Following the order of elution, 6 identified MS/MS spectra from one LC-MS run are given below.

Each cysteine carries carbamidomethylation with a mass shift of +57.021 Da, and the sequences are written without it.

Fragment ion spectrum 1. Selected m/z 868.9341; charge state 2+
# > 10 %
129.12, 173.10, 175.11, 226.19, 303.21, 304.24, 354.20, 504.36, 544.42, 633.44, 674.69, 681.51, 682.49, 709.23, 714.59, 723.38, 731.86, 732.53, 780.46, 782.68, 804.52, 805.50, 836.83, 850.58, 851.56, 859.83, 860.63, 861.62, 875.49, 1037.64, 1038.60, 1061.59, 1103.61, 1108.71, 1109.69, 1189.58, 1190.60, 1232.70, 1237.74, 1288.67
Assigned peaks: 175.11 y1+ +R; 304.24 y2+ +E; 504.36 y4+ +AE; 633.44 y5+ +E; 875.49 y7+ +LE; 1061.59 y9+ +GE; 1189.58 y10+ +Q; 1288.67 y11+ +V; 709.23 y12++ +K; 732.53 b6+; 1103.61 b9+ +ELE; 1232.70 b10+ +E; 303.21 b2-NH3+; 714.59 b6-H2O+; 859.83 precursor-H2O++; 1190.60 y10+ M+1
ID: YRKVQGELEEAEER as its M+1 isotope
Probability correct: 0.99
Share of listed intensity explained: 42%

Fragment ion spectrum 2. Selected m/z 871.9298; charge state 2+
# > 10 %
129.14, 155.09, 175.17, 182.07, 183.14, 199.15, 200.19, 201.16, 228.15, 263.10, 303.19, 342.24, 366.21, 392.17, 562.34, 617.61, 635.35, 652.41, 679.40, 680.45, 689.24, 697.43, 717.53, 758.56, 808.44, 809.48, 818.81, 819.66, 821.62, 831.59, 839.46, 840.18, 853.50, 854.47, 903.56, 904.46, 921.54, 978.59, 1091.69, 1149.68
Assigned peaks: 366.21 y3+ +M[+15.9949]EA; 228.15 b2+ +NL; 342.24 b3+ +N; 680.45 b7+; 808.44 b8+ +K; 921.54 b9+ +L; 978.59 b10+ +G; 1091.69 b11+ +L; 903.56 b9-H2O+; 904.46 b9-NH3+; 200.19 a2+; 652.41 a7+; 809.48 b8+ M+1
ID: NLNSGGHKLGLGIDM[+15.9949]EA as its M+1 isotope
Probability correct: 0.99
Share of listed intensity explained: 43%; Species: Exaiptasia diaphana

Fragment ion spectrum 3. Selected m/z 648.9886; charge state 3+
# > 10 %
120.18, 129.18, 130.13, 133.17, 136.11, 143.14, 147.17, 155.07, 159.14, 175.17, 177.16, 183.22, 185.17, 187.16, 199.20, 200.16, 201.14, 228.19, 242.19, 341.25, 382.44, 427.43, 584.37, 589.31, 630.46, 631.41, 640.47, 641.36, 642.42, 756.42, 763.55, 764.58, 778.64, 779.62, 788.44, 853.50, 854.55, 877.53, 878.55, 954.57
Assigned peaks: 175.17 y1+ +R; 584.37 y4+ +FYV; 641.36 y5+ +G; 756.42 y6+ +D; 853.50 y7+ +P; 954.57 y8+ +T; 877.53 b8+; 120.18 imm. F; 136.11 imm. Y; 854.55 y7+ M+1
ID: NGSKDFEVITPDGFYVR as its M+1 isotope
Probability correct: 0.99
Share of listed intensity explained: 29%; Species: Exaiptasia diaphana

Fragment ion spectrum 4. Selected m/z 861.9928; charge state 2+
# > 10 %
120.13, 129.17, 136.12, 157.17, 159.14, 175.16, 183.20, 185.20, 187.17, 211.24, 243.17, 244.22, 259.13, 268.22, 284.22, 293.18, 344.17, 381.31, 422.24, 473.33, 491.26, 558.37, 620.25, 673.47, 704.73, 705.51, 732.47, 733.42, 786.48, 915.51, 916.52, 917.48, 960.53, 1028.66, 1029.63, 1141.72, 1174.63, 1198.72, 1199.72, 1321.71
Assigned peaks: 175.16 y1+ +R; 558.37 y5+; 673.47 y6+ +D; 786.48 y7+ +I; 915.51 y8+ +E; 1028.66 y9+ +I; 1141.72 y10+ +L; 1198.72 y11+ +G; 185.20 b2+ +LA; 157.17 a2+; 916.52 y8+ M+1; 1029.63 y9+ M+1; 1199.72 y11+ M+1
ID: LAEPLGLIEIDGVNIR as its M+1 isotope
Probability correct: 0.99
Share of listed intensity explained: 41%; Species: Exaiptasia diaphana

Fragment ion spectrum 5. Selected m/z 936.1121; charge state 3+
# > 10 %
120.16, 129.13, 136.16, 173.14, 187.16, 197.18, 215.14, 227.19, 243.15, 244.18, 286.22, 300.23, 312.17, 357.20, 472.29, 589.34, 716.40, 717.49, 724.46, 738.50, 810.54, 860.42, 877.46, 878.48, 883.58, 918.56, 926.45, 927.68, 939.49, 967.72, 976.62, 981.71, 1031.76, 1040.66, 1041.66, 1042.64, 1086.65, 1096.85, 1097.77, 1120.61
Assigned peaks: 589.34 y6+; 717.49 y7+ +K; 877.46 y8+ +C; 1120.61 y10+ +GW; 1040.66 y18++; 1096.85 y19++ +I; 215.14 b2+ +LT; 129.13 y1-H2O+; 300.23 y3-H2O+; 187.16 a2+; 286.22 a3+
ID: LTVGEIIENVEDEDEGWCKGTLNGK as its M+1 isotope
Probability correct: 0.90
Share of listed intensity explained: 29%; Species: Exaiptasia diaphana

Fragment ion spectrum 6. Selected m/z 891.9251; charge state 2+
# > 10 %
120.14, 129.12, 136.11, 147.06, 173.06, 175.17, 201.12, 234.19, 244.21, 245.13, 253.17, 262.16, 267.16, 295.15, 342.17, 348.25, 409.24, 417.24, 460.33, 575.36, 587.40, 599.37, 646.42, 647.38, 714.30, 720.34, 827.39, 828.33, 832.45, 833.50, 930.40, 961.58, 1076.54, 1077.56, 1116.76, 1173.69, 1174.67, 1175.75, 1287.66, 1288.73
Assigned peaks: 147.06 y1+ +K; 234.19 y2+ +S; 460.33 y4+ +LL; 575.36 y5+ +D; 646.42 y6+ +A; 832.45 y7+ +W; 961.58 y8+ +E; 1076.54 y9+ +D; 1173.69 y10+ +P; 587.40 y10++; 1287.66 y11+ +N; 201.12 b2+ +AE; 348.25 b3+ +F; 129.12 y1-H2O+; 173.06 a2+; 120.14 imm. F; 833.50 y7+ M+1; 1174.67 y10+ M+1; 1288.73 y11+ M+1
ID: AEFFNPDEWADLLSK as its M+1 isotope
Probability correct: 0.99
Share of listed intensity explained: 62%; Species: Exaiptasia diaphana

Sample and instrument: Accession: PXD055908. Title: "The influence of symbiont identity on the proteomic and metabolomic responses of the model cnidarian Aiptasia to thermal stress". The sample derives from Exaiptasia diaphana. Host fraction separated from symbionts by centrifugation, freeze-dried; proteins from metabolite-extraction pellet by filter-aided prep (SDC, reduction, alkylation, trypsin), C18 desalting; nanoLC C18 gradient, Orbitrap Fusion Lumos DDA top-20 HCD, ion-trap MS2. The sample: material: host tissue fraction (symbionts removed). Proteins were subjected to digestion with trypsin. The spectra come from Orbitrap Fusion Lumos, and fragmentation was by HCD. Fragment m/z values are accurate only to about 0.5.